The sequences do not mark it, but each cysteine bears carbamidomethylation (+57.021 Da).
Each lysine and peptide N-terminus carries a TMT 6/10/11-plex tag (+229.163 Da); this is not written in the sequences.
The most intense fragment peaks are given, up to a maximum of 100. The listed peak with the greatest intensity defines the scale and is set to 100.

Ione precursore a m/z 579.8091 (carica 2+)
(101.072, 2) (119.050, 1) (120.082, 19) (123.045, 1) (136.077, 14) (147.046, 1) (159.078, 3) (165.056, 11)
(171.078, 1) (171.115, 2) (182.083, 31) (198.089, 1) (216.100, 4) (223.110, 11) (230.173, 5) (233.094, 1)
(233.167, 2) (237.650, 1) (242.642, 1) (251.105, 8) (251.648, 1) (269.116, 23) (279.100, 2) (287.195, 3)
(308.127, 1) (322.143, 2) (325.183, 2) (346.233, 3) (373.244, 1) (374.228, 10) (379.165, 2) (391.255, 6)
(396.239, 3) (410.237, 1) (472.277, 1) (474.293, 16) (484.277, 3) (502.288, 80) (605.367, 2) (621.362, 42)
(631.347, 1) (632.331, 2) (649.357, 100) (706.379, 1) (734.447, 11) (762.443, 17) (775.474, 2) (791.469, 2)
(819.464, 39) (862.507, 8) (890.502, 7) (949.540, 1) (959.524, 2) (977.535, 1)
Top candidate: GSQFIGASY (prob. 99%)
Formula: C50[13C]4H80N11[15N]O16; Theoretical neutral mass: 1157.5920 Da; Intensity explained: 89%; Protein match: Aldehyde oxidase and xanthine dehydrogenase molybdopterin binding (Dhaf_3146, B8G1B6); Location: 503-511
Peak labels: 101.07 = Q immonium, 120.08 = F immonium, 136.08 = Y immonium, 159.08 = int AS, 171.12 = int IG, 182.08 = y1, 198.09 = int SQ-H2O, 216.10 = int SQ, 230.17 = cleaved tag, 251.11 = y2-H2O, 269.12 = y2, 287.20 = b1, 322.14 = y3-H2O, 346.23 = a2, 374.23 = b2, 379.17 = y4-H2O, 474.29 = a3, 484.28 = b3-H2O, 502.29 = b3, 621.36 = a4, 631.35 = b4-H2O, 632.33 = b4-NH3, 649.36 = b4, 734.45 = a5, 762.44 = b5, 791.47 = a6, 819.46 = b6, 862.51 = a7, 890.50 = b7, 949.54 = a8, 959.52 = b8-H2O, 977.54 = b8

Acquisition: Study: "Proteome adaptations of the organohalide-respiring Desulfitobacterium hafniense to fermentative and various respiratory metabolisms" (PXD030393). The material is from Desulfitobacterium hafniense DCB-2. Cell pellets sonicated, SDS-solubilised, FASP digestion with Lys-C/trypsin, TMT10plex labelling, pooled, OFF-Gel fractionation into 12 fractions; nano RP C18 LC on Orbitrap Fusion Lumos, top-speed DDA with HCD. Conditions of this sample: strain: DCB-2; material: cells; extract: OFF-Gel peptide fraction; fraction: 05. The peptides result from digestion with trypsin. The instrument in this experiment was Orbitrap Fusion Lumos; ions were fragmented by HCD.